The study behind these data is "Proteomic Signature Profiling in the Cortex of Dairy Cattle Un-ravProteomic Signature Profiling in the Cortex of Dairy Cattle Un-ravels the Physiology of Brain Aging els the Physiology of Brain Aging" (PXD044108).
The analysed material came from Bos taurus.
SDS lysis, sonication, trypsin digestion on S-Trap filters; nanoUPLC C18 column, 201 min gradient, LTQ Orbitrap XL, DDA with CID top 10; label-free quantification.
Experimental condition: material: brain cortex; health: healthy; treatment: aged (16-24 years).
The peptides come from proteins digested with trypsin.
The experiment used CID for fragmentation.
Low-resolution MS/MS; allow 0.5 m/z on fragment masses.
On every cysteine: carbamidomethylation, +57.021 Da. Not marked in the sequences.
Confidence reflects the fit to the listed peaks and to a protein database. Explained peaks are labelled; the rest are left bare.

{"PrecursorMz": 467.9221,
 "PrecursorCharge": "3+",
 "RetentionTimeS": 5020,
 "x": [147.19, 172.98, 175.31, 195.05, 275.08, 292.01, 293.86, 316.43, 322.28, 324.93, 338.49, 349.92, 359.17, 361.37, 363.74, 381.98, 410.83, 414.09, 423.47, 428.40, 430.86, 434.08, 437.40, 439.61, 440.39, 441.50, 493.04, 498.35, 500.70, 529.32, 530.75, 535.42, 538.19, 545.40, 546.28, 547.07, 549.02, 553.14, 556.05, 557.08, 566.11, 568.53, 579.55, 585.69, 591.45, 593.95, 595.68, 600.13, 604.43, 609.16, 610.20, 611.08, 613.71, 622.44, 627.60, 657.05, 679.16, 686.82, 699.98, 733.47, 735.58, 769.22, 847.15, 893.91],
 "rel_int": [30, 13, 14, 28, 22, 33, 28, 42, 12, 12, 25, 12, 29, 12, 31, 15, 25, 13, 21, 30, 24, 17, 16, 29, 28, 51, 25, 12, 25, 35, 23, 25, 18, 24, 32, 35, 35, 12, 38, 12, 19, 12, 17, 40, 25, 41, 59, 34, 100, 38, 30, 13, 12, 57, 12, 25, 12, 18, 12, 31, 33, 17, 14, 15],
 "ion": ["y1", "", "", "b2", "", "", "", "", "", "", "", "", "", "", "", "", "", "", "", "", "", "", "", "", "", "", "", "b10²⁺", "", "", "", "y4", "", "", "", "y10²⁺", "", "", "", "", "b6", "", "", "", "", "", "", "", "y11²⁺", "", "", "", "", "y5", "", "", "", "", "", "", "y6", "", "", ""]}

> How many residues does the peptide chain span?
13 amino acid residues.

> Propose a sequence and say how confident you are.
1) GHDAQGTLSKIFK (prob. 99%)